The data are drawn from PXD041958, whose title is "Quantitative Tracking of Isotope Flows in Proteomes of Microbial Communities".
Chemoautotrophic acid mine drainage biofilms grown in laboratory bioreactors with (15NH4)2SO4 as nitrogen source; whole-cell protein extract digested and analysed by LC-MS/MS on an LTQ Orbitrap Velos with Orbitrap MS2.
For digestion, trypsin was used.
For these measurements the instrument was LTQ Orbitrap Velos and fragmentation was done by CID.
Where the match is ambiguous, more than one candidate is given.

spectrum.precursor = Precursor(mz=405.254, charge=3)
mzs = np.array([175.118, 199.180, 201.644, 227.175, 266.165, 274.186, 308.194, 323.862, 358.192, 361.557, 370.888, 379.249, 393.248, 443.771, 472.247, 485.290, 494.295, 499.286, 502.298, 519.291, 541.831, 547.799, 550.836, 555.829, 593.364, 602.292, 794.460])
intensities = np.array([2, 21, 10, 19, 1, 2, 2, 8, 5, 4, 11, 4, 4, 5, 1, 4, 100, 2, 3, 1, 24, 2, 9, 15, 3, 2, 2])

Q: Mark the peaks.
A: 175.118 is y1 +R, 201.644 is y3++ +VK, 266.165 is y4++ +E, 379.249 is y6++ +IL, 443.771 is y7++ +E, 494.295 is y8++ +T, 550.836 is y9++ +L, 227.175 is b2 +LL, 485.290 is y8-H2O++, 541.831 is y9-H2O++, 794.460 is b7-H2O, 199.180 is a2

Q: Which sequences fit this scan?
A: LLTEILEVKR
P(correct): 0.99